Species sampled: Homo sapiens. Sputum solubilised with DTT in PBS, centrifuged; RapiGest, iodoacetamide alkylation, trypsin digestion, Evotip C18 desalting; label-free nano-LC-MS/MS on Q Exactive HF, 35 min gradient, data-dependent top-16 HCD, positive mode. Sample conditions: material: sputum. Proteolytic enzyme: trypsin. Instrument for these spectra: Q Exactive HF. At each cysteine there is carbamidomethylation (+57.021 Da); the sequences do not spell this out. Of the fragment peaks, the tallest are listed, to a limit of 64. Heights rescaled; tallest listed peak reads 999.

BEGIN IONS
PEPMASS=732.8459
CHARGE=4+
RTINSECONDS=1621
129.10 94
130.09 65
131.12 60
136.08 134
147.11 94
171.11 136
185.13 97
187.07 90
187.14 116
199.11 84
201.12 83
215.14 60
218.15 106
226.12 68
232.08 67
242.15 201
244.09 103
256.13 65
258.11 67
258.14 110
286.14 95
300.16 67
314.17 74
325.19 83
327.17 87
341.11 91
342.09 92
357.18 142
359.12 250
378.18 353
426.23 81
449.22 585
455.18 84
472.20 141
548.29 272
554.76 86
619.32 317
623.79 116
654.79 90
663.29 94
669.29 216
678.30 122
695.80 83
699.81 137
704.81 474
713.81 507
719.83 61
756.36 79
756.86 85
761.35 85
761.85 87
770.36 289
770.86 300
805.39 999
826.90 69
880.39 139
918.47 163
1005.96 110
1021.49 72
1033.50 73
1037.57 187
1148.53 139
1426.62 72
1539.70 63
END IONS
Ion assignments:
147.11	y1
218.15	y2
378.18	y3
449.22	y4
548.29	y5
619.32	y6
805.39	y8
918.47	y9
1033.50	y10
1148.53	y11
199.11	b2
256.13	b3
327.17	b4
426.23	b5
1021.49	b10
554.76	b11^2+
678.30	b13^2+
1426.62	b14
713.81	b14^2+
1539.70	b15
770.36	b15^2+
826.90	b16^2+
1005.96	b19^2+
129.10	y1-H2O
130.09	y1-NH3
201.12	y2-NH3
669.29	b13-H2O^2+
704.81	b14-H2O^2+
761.35	b15-H2O^2+
761.85	b15-NH3^2+
171.11	a2
185.13	AL internal
187.07	AD internal
226.12	PGA internal
232.08	AC internal
242.15	LQ internal
244.09	QD internal
258.11	ADA internal
286.14	DAV internal
300.16	N(deam)IA internal
325.19	PGAV internal
357.18	LQD internal
359.12	QDN(deam) internal
472.20	LQDN(deam) internal
770.86	b15^2+ 13C
Potential peptides:
1. TPGAVNACHLSCSALLQDN(deam)IADAVACAK: near certain
Calculated monoisotopic mass: 2927.3576 Da
Error: -1.0 ppm
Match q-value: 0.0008
Source protein: Lysozyme C (LYZ, P61626)